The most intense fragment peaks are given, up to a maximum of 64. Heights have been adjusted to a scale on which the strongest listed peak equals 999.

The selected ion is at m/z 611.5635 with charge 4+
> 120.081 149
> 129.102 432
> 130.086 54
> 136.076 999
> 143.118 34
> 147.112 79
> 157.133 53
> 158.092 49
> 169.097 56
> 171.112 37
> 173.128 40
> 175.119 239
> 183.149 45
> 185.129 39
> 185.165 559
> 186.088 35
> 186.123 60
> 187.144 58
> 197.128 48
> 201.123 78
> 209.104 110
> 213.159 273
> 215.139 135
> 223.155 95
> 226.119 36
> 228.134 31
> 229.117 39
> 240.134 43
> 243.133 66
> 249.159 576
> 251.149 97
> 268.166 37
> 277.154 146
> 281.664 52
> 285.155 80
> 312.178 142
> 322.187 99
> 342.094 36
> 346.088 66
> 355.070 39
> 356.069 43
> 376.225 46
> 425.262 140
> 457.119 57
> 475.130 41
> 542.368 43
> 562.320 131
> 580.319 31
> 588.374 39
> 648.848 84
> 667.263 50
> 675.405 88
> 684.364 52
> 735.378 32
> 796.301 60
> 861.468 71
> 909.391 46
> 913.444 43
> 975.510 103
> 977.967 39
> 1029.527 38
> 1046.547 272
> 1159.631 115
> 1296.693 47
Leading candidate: VLYLEDDDIAHIANGELHIHR, 99%
Elemental formula: C108H167N31O34; Theoretical neutral mass: 2442.2292 Da; Intensity explained: 75%; Bond coverage: 15 of 20; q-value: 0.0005; Measured neutral mass: 2442.225 Da; Residues whose order the peaks leave open: V1-L2, D6-I9, G15-E16
Matched peaks:
> 120.081 149 (unknown)
> 129.102 432 (unknown)
> 130.086 54 (unknown)
> 136.076 999 (imm Y)
> 143.118 34 (unknown)
> 147.112 79 (unknown)
> 157.133 53 (IA-CO internal)
> 158.092 49 (y1-NH3)
> 169.097 56 (unknown)
> 171.112 37 (unknown)
> 173.128 40 (unknown)
> 175.119 239 (y1)
> 183.149 45 (unknown)
> 185.129 39 (IA internal)
> 185.165 559 (a2)
> 186.088 35 (AN internal)
> 186.123 60 (unknown)
> 187.144 58 (unknown)
> 197.128 48 (unknown)
> 201.123 78 (DI-CO internal)
> 209.104 110 (AH internal)
> 213.159 273 (b2)
> 215.139 135 (LE-CO internal)
> 223.155 95 (HI-CO internal)
> 226.119 36 (unknown)
> 228.134 31 (unknown)
> 229.117 39 (DI internal)
> 240.134 43 (unknown)
> 243.133 66 (LE internal)
> 249.159 576 (LY-CO internal)
> 251.149 97 (HI internal)
> 268.166 37 (unknown)
> 277.154 146 (LY internal)
> 281.664 52 (y4²⁺)
> 285.155 80 (unknown)
> 312.178 142 (y2)
> 322.187 99 (IAH internal)
> 342.094 36 (unknown)
> 346.088 66 (DDD internal)
> 355.070 39 (unknown)
> 356.069 43 (unknown)
> 376.225 46 (b3)
> 425.262 140 (y3)
> 457.119 57 (unknown)
> 475.130 41 (EDDD internal)
> 542.368 43 (unknown)
> 562.320 131 (y4)
> 580.319 31 (y10²⁺)
> 588.374 39 (unknown)
> 648.848 84 (y11²⁺)
> 667.263 50 (unknown)
> 675.405 88 (y5)
> 684.364 52 (y12²⁺)
> 735.378 32 (unknown)
> 796.301 60 (unknown)
> 861.468 71 (y7)
> 909.391 46 (unknown)
> 913.444 43 (y16²⁺)
> 975.510 103 (y8)
> 977.967 39 (y17²⁺)
> 1029.527 38 (y9-NH3)
> 1046.547 272 (y9)
> 1159.631 115 (y10)
> 1296.693 47 (y11)

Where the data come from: Protein digestion was performed with trypsin. These are HCD spectra acquired on Q Exactive.